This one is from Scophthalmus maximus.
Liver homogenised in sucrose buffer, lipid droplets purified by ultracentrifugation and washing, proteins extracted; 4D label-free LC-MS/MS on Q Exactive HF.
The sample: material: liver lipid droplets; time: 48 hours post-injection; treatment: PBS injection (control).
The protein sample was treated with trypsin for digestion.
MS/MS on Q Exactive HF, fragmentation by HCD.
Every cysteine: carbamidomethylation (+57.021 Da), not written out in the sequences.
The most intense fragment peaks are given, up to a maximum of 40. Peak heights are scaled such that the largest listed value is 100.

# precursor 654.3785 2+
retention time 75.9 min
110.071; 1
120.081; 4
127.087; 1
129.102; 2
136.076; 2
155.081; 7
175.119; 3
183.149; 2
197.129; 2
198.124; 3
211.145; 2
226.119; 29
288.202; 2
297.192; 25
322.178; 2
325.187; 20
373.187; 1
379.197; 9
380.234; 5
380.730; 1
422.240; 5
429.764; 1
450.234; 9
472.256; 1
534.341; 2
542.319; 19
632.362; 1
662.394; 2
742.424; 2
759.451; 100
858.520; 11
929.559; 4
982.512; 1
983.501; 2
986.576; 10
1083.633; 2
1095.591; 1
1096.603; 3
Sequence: [-17.0265]-QIPGAVPQFVLR (prob. 99%)
Mods: cyclisation to pyroglutamate on the N-terminus
Theoretical neutral mass: 1306.7398 Da
Precursor mass error: +2.1 ppm
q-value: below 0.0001
Measured neutral mass: 1306.742 Da
Fragment matches:
110.071; 1 [?]
120.081; 4 [Imm-F]
127.087; 1 [internal PG-CO]
129.102; 2 [?]
136.076; 2 [?]
155.081; 7 [internal PG]
175.119; 3 [y(1)]
183.149; 2 [internal IP-CO]
197.129; 2 [a(2)]
198.124; 3 [internal PQ-CO]
211.145; 2 [internal IP]
226.119; 29 [internal PQ]
288.202; 2 [y(2)]
297.192; 25 [?]
322.178; 2 [b(3)]
325.187; 20 [internal VPQ]
373.187; 1 [internal PQF]
379.197; 9 [b(4)]
380.234; 5 [y(6) 2+]
380.730; 1 [?]
422.240; 5 [a(5)]
429.764; 1 [y(7) 2+]
450.234; 9 [b(5)]
472.256; 1 [internal VPQF]
534.341; 2 [y(4)]
542.319; 19 [y(10) 2+]
632.362; 1 [?]
662.394; 2 [y(5)]
742.424; 2 [y(6)-NH3]
759.451; 100 [y(6)]
858.520; 11 [y(7)]
929.559; 4 [y(8)]
982.512; 1 [?]
983.501; 2 [?]
986.576; 10 [y(9)]
1083.633; 2 [y(10)]
1095.591; 1 [?]
1096.603; 3 [?]